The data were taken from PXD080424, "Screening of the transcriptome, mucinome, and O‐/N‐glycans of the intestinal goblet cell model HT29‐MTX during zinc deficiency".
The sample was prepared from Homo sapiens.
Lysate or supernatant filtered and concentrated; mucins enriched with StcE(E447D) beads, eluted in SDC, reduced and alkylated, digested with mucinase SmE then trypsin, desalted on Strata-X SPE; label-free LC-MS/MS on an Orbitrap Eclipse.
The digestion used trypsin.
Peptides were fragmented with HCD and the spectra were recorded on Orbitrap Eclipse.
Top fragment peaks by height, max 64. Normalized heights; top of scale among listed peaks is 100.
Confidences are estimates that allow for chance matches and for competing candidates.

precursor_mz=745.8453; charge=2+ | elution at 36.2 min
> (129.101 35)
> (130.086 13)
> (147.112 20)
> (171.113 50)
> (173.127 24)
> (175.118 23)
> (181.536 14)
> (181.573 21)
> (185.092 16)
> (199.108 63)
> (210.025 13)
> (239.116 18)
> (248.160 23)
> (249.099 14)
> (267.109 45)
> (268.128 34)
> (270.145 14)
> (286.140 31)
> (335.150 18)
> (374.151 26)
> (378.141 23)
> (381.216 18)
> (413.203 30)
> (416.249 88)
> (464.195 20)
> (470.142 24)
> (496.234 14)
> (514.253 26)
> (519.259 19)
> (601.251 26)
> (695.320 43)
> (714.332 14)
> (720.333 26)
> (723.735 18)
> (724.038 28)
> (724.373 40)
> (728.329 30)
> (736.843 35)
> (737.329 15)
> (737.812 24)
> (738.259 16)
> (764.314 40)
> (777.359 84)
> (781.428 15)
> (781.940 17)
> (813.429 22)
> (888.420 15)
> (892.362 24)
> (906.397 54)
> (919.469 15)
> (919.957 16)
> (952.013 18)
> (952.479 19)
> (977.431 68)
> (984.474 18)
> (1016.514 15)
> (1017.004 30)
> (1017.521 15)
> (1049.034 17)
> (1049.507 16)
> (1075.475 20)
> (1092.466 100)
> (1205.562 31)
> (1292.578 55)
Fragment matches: 147.112 (y1), 248.160 (y2), 416.249 (y4), 519.259 (y5), 720.333 (y7), 777.359 (y8), 906.397 (y9), 977.431 (y10), 1092.466 (y11), 1205.562 (y12), 1292.578 (y13), 695.320 (y14^2+), 199.108 (b2), 286.140 (b3), 514.253 (b5), 714.332 (b7), 129.101 (y1-18), 130.086 (y1-17), 268.128 (b3-18), 381.216 (b4-18), 496.234 (b5-18), 171.113 (a2), 736.843 (precursor-18^2+), 737.329 (precursor-17^2+), 185.092 (int(PS)), 270.145 (int(PAT)), 413.203 (int(PSLD))
Hits:
- TPSLDAEGSNCPATK [99%]
Modified residues: none | Elemental formula: C60H99N17O25S | Precursor error: +2.8 ppm | Share of listed intensity explained: 56% | Bond coverage: 12 of 14 | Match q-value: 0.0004 | Species: Homo sapiens | Residues the ladder does not order: S9-N10, P12-A13